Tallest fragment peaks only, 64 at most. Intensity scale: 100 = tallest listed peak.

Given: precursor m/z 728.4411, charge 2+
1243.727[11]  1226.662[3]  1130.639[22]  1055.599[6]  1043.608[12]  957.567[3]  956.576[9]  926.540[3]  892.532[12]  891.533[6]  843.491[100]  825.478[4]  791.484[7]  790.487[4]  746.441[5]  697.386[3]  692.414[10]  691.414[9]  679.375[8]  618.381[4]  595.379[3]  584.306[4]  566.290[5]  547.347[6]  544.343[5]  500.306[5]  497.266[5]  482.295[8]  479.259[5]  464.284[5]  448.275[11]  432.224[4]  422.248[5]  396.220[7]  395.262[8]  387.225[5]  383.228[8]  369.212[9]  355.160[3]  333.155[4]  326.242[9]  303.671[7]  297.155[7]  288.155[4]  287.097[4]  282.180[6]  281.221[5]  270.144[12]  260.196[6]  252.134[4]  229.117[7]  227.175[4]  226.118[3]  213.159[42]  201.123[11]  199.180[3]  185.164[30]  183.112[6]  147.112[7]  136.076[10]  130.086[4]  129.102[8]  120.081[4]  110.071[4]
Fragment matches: y1+ +K = 147.112 | y2+ +I = 260.196 | y4+ +TS = 448.275 | y5+ +V = 547.347 | y6+ +A = 618.381 | y8+ +GA = 746.441 | y9+ +P = 843.491 | y9++ = 422.248 | y10+ +L = 956.576 | y11+ +S = 1043.608 | y12+ +S = 1130.639 | y13+ +L = 1243.727 | b2+ +VL = 213.159 | b3+ +L = 326.242 | b5+ +SS = 500.306 | y1-H2O+ = 129.102 | y1-NH3+ = 130.086 | y9-H2O+ = 825.478 | b4-H2O+ = 395.262 | b5-H2O+ = 482.295 | b6-H2O+ = 595.379 | b10-H2O+ = 891.533 | a2+ = 185.164 | LS-H2O internal = 183.112 | LL-CO internal = 199.180 | LS internal = 201.123 | PGA internal = 226.118 | LL internal = 227.175 | LSS-H2O internal = 270.144 | LSS internal = 288.155 | PGAA internal = 297.155 | PGAAV internal = 396.220
Candidate: VLLSSLPGAAVTSIK
Confidence in the match: very strong, 99%
PTMs: none
Molecular formula: C66H118N16O20
Intensity explained: 68%
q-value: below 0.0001
Source protein: DNA-directed RNA polymerase subunit alpha (rpoA, Q8DS36)
Neutral mass: 1454.868 Da

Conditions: Sample organism: Streptococcus mutans serotype C. Sample conditions: material: cytoplasmic membrane; medium: Terleckyj defined medium; genotype: wild type. Enzyme: trypsin. Spectra were acquired on Q Exactive HF.